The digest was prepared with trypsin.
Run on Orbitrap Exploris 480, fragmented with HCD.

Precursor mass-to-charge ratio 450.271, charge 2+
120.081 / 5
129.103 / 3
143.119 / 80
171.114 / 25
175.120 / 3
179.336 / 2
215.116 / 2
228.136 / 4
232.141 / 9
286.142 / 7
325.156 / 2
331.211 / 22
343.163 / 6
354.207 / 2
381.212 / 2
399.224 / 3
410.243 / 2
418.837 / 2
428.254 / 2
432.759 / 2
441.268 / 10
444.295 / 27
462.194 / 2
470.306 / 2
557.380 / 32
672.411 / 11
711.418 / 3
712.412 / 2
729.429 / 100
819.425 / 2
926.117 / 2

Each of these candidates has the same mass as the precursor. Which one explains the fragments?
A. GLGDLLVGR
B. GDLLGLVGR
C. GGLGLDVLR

A fits best.

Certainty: 0.99
Fragment matches: a2+ at 143.119, b2+ at 171.114, y1+ at 175.120, y2-NH3+ at 215.116, b3+ at 228.136, y2+ at 232.141, int LGD at 286.142, b4-H2O+ at 325.156, y3+ at 331.211, b4+ at 343.163, int LGDL at 399.224, p-H2O++ at 441.268, y4+ at 444.295, y5+ at 557.380, y6+ at 672.411, y7-H2O+ at 711.418, y7+ at 729.429